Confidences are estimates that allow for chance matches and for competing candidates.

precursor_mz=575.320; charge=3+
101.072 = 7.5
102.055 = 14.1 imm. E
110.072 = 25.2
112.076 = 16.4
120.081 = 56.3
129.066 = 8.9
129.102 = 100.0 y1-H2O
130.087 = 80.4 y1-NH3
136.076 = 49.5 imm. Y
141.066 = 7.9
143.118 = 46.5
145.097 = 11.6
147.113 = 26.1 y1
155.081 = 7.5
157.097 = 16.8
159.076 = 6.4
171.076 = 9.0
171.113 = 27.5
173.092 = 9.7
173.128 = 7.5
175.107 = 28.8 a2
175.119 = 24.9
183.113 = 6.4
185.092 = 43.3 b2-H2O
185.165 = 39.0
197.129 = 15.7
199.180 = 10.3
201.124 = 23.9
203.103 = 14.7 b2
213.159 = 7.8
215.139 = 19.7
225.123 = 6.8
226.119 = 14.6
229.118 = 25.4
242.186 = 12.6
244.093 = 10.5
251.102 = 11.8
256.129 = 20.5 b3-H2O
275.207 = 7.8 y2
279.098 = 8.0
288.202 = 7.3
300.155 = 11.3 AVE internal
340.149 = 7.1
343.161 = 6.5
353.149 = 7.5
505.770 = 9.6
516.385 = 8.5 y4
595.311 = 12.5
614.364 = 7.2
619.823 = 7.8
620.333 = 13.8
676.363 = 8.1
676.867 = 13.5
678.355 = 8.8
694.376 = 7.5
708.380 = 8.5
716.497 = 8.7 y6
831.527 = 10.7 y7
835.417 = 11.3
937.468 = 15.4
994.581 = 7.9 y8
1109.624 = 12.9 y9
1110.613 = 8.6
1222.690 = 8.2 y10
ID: TTAVEIDYDSLKLKK 0.99
Elemental formula: C77H130N18O26; Backbone bonds with an ion: 9 of 14; Taxon: Homo sapiens; Observed mass: 1722.938 Da

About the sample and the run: The analysed material came from Homo sapiens. Sample details: material: peripheral blood mononuclear cells; treatment: untreated control; extract: cytoplasmic proteins; method: LC-MS/MS, Q Exactive. The peptides come from proteins digested with trypsin. Fragmented by HCD.